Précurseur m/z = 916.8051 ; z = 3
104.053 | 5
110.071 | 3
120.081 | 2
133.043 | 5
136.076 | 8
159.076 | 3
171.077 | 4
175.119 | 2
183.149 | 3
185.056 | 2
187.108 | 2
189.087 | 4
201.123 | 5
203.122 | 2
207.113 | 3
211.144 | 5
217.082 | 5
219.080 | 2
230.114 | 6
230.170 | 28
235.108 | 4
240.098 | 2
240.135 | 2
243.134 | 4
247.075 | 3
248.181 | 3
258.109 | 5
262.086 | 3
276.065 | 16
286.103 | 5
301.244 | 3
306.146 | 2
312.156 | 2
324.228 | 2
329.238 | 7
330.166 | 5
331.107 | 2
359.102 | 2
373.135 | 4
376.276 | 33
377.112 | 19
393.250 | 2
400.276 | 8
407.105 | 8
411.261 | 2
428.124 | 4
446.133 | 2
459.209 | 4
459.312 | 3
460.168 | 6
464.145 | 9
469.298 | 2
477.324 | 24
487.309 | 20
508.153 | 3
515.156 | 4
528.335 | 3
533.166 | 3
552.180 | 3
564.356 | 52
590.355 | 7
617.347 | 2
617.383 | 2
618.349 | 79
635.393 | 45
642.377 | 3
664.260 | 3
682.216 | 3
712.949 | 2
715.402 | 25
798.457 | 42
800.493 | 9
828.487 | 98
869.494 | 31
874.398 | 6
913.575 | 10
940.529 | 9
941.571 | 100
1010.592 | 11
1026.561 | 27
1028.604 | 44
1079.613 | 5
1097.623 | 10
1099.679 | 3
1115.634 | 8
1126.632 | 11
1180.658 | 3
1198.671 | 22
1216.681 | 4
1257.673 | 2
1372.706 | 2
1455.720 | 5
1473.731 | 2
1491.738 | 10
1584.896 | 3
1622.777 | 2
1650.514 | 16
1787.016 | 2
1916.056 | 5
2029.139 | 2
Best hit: (tmt)-VASMPLISSTC(cam)DMVSAAYASTK(tmt)
Chance of being right: 0.99
Alternatives: none found
Modified residues: a TMT 6/10/11-plex tag on the N-terminus, carbamidomethylation on C11 and a TMT 6/10/11-plex tag on K22
Theoretical neutral mass: 2747.3950 Da
Bond coverage: 20 of 21
Neutral mass: 2747.393 Da
Order not shown by the fragments: V14-S15
Peaks accounted for:
  104.053 imm. M
  133.043 imm. C(cam)
  136.076 imm. Y
  159.076 AS internal
  171.077 ST-H2O internal
  183.149 PL-CO internal
  187.108 VS internal
  189.087 ST internal
  201.123 IS internal
  207.113 AY-CO internal
  211.144 PL internal
  219.080 SM internal
  230.114 SAA internal
  230.170 intact tag
  235.108 AY internal
  247.075 DM internal
  262.086 TC(cam) internal
  276.065 C(cam)D internal
  301.244 a1+
  306.146 AAY internal
  324.228 PLI internal
  329.238 b1+
  359.102 TC(cam)D-H2O internal
  376.276 y1+
  377.112 TC(cam)D internal
  400.276 b2+
  407.105 C(cam)DM internal
  411.261 PLIS internal
  459.312 a3+
  464.145 STC(cam)D internal
  469.298 b3-H2O+
  477.324 y2+
  487.309 b3+
  508.153 TC(cam)DM internal
  564.356 y3+
  590.355 a4+
  617.383 y4-H2O+
  618.349 b4+
  635.393 y4+
  715.402 b5+
  798.457 y5+
  800.493 a6+
  828.487 b6+
  869.494 y6+
  913.575 a7+
  940.529 y7+
  941.571 b7+
  1010.592 b8-H2O+
  1028.604 b8+
  1097.623 b9-H2O+
  1115.634 b9+
  1126.632 y9+
  1198.671 b10-H2O+
  1216.681 b10+
  1257.673 y10+
  1372.706 y11+
  1473.731 b12-H2O+
  1491.738 b12+
  1622.777 b13+

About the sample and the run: Origin (species): Homo sapiens. Recorded for this sample: material: esophageal biopsy; multiplexed: Barrett's esophagus, paired adjacent normal and non-Barrett's control biopsies. The proteins were cleaved with trypsin. What were the spectra measured on? Q Exactive HF-X. The peak lists were processed by MaxQuant, which moves fragments of known charge to their 1+ m/z.